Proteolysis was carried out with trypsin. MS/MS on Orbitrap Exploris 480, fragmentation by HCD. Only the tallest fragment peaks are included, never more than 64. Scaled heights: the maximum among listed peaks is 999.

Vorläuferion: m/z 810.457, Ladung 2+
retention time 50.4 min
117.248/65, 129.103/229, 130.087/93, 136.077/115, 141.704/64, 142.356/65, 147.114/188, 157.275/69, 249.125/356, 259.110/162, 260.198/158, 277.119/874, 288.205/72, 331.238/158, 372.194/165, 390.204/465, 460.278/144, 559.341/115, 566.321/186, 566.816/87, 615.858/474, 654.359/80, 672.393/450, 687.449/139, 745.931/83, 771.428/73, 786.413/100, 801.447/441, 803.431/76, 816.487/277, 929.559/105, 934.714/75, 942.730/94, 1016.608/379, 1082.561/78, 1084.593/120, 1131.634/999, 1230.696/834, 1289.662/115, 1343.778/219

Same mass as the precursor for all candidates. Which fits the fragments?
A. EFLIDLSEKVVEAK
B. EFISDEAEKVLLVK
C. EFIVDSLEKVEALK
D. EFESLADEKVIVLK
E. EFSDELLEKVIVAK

C: EFIVDSLEKVEALK. Count the b and y ions that match: 8 for A, 8 for B, 19 for C, 6 for D and 5 for E.

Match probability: 90%
Peak identities: 147.11 y1+, 260.20 y2+, 331.24 y3+, 460.28 y4+, 559.34 y5+, 687.45 y6+, 816.49 y7+, 929.56 y8+, 1016.61 y9+, 1131.63 y10+, 566.32 y10++, 1230.70 y11+, 615.86 y11++, 1343.78 y12+, 672.39 y12++, 745.93 y13++, 277.12 b2+, 390.20 b3+, 1289.66 b11+, 129.10 y1-H2O+, 130.09 y1-NH3+, 259.11 b2-H2O+, 372.19 b3-H2O+, 786.41 b7-H2O+, 249.13 a2+, 801.45 precursor-H2O++